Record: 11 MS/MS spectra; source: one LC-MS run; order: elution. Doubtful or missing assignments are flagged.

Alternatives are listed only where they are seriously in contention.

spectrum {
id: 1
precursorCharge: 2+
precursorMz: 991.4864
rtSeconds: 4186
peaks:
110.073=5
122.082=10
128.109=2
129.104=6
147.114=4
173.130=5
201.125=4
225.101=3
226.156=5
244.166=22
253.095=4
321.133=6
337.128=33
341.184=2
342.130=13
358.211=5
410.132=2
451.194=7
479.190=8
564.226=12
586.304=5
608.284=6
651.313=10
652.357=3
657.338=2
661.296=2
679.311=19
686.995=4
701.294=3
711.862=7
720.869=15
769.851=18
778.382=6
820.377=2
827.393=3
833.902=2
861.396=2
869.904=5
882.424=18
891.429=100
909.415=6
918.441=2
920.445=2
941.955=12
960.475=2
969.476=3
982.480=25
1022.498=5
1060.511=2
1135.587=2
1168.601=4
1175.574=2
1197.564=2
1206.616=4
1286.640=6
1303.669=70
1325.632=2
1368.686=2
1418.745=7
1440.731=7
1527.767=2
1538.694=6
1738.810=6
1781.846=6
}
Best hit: VTPEDHPALLTEAPMNPK with a sodium ion in place of a proton (+21.982 Da); the site is not settled - 0.90
Observed mass: 1980.958 Da
Fragment matches:
110.073	immonium H
129.104	y1-H2O
147.114	y1
173.130	a2
201.125	b2
225.101	int. DH-CO
226.156	y2-H2O
244.166	y2
253.095	int. DH
341.184	y3-NH3
342.130	int. PED
358.211	y3
479.190	int. PEDH
586.304	y5
651.313	a6
657.338	y6
661.296	b6-H2O
679.311	b6
711.862	y13-H2O(2+)
720.869	y13(2+)
778.382	y14(2+)
833.902	y15-H2O(2+)
861.396	b16-NH3(2+)
869.904	b16(2+)
882.424	y16-H2O(2+)
891.429	y16(2+)
909.415	y8
918.441	b17(2+)
941.955	y17(2+)
960.475	b9
982.480	parent-H2O(2+)
1022.498	y9
1135.587	y10
1206.616	y11
1286.640	y12-NH3
1303.669	y12
1325.632	b12
1440.731	y13
1738.810	b16
1781.846	y16

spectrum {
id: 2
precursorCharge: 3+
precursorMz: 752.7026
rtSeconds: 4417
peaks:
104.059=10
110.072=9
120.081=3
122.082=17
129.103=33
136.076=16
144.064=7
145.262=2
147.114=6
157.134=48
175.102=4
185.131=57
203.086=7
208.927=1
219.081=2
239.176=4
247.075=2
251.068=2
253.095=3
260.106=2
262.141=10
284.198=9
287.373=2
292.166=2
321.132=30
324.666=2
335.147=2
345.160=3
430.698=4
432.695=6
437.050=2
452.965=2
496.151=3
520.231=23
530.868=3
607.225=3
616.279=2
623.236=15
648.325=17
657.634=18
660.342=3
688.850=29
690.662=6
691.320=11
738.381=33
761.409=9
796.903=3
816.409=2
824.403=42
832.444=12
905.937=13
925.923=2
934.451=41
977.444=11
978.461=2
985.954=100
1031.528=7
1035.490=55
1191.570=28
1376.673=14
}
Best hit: ALVCGYGDVGKGCAQALKGQGCR as its M+2 isotope - 0.99
Monoisotopic mass: 2253.0817 Da; Species: Paramecium tetraurelia; Observed mass: 2255.086 Da (M+2 peak)
Fragment matches:
136.076	immonium Y
157.134	a2
185.131	b2
203.086	int. VC
260.106	int. VCG
284.198	b3
324.666	y6(2+)
335.147	y3
520.231	y5
648.325	y6
657.634	y20(3+)
660.342	y13(2+)
688.850	y14(2+)
690.662	y21(3+)
738.381	y15(2+)
761.409	y7
824.403	y17(2+)
832.444	y8
905.937	y18(2+)
934.451	y19(2+)
977.444	y20-NH3(2+)
985.954	y20(2+)
1031.528	y10
1035.490	y21(2+)
1191.570	y12
1376.673	y14

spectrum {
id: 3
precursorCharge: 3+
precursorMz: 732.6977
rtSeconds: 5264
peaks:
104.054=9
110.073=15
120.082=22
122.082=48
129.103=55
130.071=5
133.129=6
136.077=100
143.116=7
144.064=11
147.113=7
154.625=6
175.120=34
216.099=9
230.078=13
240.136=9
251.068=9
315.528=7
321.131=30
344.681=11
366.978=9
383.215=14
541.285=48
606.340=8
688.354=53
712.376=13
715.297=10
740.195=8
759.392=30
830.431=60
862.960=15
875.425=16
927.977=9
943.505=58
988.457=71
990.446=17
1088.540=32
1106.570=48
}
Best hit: KELSSLGDIYVNDAFGTAHR as its M+3 isotope - 0.65 or KELSSLGDIYVN(+0.98)DAFGTAHR as its M+2 isotope - 0.25
A deamidated peptide is hard to tell from a heavier isotope of the unmodified one.
Observed mass: 2195.071 Da (M+3 peak)
Fragment matches (first sequence):
110.073	immonium H
120.082	immonium F
136.077	immonium Y
175.120	y1
230.078	int. ND
240.136	b2-H2O
344.681	y6(2+)
383.215	y3
541.285	y5
688.354	y6
759.392	y7
830.431	b8
943.505	b9
988.457	y9
1106.570	b10

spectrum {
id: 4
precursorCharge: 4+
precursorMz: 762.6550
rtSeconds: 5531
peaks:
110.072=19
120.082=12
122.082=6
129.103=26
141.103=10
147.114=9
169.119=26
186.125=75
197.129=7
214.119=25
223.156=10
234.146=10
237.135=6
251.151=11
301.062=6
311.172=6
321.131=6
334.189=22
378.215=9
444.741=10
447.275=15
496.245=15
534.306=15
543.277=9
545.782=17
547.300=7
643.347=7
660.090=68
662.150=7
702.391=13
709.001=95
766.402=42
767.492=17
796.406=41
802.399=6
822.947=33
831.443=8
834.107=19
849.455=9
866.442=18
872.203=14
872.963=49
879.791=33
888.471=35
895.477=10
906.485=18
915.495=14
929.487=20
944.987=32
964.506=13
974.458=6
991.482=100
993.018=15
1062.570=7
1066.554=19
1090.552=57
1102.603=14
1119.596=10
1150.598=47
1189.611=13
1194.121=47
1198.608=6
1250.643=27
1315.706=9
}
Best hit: NVPVHISPAFGPVKEGDIVVCGQCRPLSK as its M+1 isotope - 0.99
Monoisotopic mass: 3045.5892 Da; Observed mass: 3046.591 Da (M+1 peak)
Fragment matches:
110.072	immonium H
120.082	immonium F
129.103	y1-H2O
147.114	y1
186.125	a2
197.129	int. VP
214.119	b2
223.156	int. HI-CO
234.146	y2
237.135	int. VH
251.151	int. HI
311.172	b3
334.189	int. PVH
444.741	y8(2+)
447.275	int. PVHI
496.245	y9(2+)
534.306	int. PVHIS
545.782	y10(2+)
547.300	b5
643.347	y18(3+)
796.406	y23(3+)
802.399	y15(2+)
831.443	y7
834.107	y24(3+)
866.442	y16(2+)
872.963	b17(2+)
879.791	y25(3+)
888.471	y8
915.495	b9
929.487	b18(2+)
964.506	y18(2+)
974.458	y9-NH3
991.482	y9
993.018	y19(2+)
1062.570	b10
1066.554	y20(2+)
1090.552	y10
1119.596	b11
1150.598	y22(2+)
1189.611	y11
1194.121	y23(2+)
1250.643	y24(2+)
1315.706	b13

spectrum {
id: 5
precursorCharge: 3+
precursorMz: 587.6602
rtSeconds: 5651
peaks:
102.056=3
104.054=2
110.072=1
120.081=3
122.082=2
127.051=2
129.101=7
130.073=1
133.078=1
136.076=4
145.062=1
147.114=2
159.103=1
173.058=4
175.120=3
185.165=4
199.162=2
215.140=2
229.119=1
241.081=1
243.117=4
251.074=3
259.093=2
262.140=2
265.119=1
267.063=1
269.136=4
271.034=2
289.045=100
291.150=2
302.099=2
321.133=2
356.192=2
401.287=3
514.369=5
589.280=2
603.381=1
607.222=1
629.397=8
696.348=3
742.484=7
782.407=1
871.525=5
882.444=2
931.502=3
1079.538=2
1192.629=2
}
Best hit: VINQLLTEMDGISAKK as its M+1 isotope - 0.80
Observed mass: 1759.959 Da (M+1 peak)
Fragment matches:
102.056	immonium E
104.054	immonium M
129.101	y1-H2O
147.114	y1
185.165	a2
603.381	y6
1079.538	y10
1192.629	y11

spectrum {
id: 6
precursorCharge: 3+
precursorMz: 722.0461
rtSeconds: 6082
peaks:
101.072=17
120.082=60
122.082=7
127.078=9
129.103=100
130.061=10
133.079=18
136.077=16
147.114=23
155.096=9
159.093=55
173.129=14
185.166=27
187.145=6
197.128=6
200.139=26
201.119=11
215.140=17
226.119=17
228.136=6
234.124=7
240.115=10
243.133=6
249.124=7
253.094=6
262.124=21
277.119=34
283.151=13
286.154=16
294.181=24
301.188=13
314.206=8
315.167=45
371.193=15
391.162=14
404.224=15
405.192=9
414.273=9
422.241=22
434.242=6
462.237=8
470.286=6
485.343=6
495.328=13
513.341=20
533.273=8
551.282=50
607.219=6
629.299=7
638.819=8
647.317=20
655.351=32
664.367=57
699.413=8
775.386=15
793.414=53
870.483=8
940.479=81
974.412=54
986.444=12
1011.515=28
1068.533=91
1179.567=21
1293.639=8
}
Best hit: AKTIVWNGPQGAFEIEQFK as its M+1 isotope - 0.99
Monoisotopic mass: 2162.1160 Da; Observed mass: 2163.116 Da (M+1 peak)
Fragment matches:
101.072	immonium Q
120.082	immonium F
129.103	y1-H2O
147.114	y1
159.093	immonium W
187.145	int. TI-CO
197.128	int. TI-H2O
200.139	b2
215.140	int. TI
226.119	int. PQ
243.133	int. EI
249.124	int. FE-CO
277.119	int. FE
286.154	int. VW
294.181	y2
301.188	b3
314.206	int. TIV
371.193	int. IEQ
414.273	b4
422.241	y3
462.237	y7-NH3(2+)
485.343	a5
495.328	b5-H2O
513.341	b5
533.273	y4-H2O
551.282	y4
638.819	y11-NH3(2+)
647.317	y11(2+)
664.367	y5
699.413	b6
775.386	y6-H2O
793.414	y6
870.483	b8
940.479	y7
1011.515	y8
1068.533	y9
1179.567	y10-NH3
1293.639	y11

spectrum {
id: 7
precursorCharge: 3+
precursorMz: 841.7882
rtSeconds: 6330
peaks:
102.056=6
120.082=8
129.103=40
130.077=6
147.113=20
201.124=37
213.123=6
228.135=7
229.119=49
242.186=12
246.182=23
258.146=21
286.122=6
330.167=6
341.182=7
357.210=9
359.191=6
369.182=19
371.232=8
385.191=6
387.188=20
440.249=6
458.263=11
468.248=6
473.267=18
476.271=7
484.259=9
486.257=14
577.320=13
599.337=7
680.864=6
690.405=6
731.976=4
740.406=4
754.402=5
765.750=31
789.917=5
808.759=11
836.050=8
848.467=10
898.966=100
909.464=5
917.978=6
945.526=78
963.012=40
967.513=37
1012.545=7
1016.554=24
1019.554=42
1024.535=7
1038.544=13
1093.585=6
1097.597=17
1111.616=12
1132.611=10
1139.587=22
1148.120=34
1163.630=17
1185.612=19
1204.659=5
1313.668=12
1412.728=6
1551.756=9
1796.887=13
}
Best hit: no confident match
Observed mass: 2522.343 Da

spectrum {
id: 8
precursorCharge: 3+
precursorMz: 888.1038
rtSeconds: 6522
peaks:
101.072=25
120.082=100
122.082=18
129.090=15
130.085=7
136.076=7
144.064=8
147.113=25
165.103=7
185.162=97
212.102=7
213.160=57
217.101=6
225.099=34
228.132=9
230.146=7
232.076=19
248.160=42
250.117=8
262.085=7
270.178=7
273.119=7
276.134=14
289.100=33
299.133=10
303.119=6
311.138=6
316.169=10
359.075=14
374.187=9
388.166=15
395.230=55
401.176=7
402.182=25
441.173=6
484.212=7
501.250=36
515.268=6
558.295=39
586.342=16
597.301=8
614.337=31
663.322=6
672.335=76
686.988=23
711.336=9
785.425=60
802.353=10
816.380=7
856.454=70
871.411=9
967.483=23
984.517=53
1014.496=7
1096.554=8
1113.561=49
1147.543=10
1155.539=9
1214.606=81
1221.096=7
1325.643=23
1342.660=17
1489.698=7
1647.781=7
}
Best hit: VICQGITGNQGTFQTEQALNYFTK as its M+1 isotope - 0.98
Monoisotopic mass: 2660.2905 Da; Observed mass: 2661.290 Da (M+1 peak)
Fragment matches:
101.072	immonium Q
120.082	immonium F
130.085	y1-NH3
136.076	immonium Y
147.113	y1
185.162	a2
213.160	b2
217.101	int. IC
232.076	int. CQ
248.160	y2
273.119	int. TGN
276.134	int. FQ
289.100	int. CQG
311.138	int. YF
316.169	b3
395.230	y3
401.176	int. TGNQ
402.182	int. ICQG
501.250	b5
558.295	y4
586.342	a6
597.301	b6-NH3
614.337	b6
663.322	y11-NH3(2+)
672.335	y5
785.425	y6
856.454	y7
967.483	y8-NH3
984.517	y8
1014.496	b10
1113.561	y9
1155.539	b12-NH3
1214.606	y10
1325.643	y11-NH3
1342.660	y11
1647.781	y14

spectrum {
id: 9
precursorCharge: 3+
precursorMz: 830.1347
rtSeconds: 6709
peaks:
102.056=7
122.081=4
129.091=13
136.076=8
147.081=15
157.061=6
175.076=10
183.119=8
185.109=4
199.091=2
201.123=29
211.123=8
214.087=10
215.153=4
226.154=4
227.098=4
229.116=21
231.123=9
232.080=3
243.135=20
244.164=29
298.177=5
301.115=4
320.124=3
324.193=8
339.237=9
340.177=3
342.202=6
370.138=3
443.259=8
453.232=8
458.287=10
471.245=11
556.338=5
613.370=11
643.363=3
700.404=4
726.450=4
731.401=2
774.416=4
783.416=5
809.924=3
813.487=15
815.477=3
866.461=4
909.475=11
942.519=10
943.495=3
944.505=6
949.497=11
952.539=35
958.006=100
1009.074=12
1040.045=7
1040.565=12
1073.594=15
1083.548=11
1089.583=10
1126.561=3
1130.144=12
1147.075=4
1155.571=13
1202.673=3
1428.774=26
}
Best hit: EVIELPIKHPEIFESLGIAQPK as its M+1 isotope - 0.99
Monoisotopic mass: 2486.3785 Da; Observed mass: 2487.382 Da (M+1 peak)
Fragment matches:
102.056	a1
201.123	a2
226.154	y2-H2O
229.116	b2
243.135	int. IE
244.164	y2
324.193	b3-H2O
339.237	int. PIK
342.202	b3
443.259	y4
453.232	b4-H2O
471.245	b4
556.338	y5
613.370	y6
643.363	b11(2+)
726.450	y7
774.416	y14-H2O(2+)
783.416	y14(2+)
813.487	y8
942.519	y9
952.539	y17(2+)
958.006	b17-NH3(2+)
1009.074	y18(2+)
1073.594	y19(2+)
1089.583	y10
1130.144	y20(2+)
1202.673	y11
1428.774	y13

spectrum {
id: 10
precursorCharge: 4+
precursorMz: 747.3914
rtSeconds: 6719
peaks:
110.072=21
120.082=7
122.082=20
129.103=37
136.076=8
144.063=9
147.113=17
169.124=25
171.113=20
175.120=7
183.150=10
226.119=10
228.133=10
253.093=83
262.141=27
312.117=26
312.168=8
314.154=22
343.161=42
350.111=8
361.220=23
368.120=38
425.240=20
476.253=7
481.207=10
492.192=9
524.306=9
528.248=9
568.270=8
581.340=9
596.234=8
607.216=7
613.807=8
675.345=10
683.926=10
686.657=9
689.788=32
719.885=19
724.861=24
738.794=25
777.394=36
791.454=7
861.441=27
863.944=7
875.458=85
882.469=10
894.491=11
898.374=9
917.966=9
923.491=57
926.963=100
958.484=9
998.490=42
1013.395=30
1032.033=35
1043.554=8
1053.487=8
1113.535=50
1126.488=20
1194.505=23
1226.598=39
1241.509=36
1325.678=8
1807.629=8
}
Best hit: LGGDPQKINPLCPVDLVIDHSVQADVSR as its M+1 isotope - 0.99
Monoisotopic mass: 2984.5390 Da; Observed mass: 2985.536 Da (M+1 peak)
Fragment matches:
110.072	immonium H
171.113	b2
175.120	y1
226.119	int. PQ
228.133	b3
253.093	int. DH
314.154	int. PLC
343.161	b4
361.220	y3
425.240	int. PVDL
476.253	y4
524.306	int. PVDLV
568.270	b6
581.340	int. PQKIN
613.807	y11(2+)
675.345	y6
719.885	y13(2+)
777.394	y14(2+)
791.454	b8-H2O
861.441	y8
875.458	y16(2+)
917.966	y17-H2O(2+)
923.491	b9
926.963	y17(2+)
998.490	y9
1032.033	y19(2+)
1113.535	y10
1226.598	y11
1325.678	y12

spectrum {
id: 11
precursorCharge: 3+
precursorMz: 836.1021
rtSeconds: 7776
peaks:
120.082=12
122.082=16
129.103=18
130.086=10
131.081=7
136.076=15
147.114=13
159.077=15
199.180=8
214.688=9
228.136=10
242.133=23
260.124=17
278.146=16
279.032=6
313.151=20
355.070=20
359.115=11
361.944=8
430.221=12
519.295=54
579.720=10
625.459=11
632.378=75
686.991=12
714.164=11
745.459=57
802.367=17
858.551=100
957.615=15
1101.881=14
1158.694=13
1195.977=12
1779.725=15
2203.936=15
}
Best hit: SATAQDDIIGDGTTSNVLLIGALMK as its M+2 isotope - 0.90
Monoisotopic mass: 2503.2840 Da; Observed mass: 2505.284 Da (M+2 peak)
Fragment matches:
129.103	y1-H2O
130.086	y1-NH3
131.081	a2
147.114	y1
159.077	b2
260.124	b3
313.151	b4-H2O
519.295	y5
632.378	y6
745.459	y7
802.367	b8
858.551	y8
957.615	y9
1158.694	y11

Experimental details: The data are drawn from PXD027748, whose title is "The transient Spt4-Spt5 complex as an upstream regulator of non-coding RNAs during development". Taxon: Paramecium tetraurelia. Anti-FLAG M2 agarose immunoprecipitation from whole-cell lysates, glycine or 3xFLAG peptide elution; TCEP reduction, MMTS blocking, trypsin digestion; nanoACQUITY RP-18 nano-LC, 160 min ACN gradient, Q Exactive data-dependent MS/MS. Proteolysis: trypsin. The instrument was Q Exactive.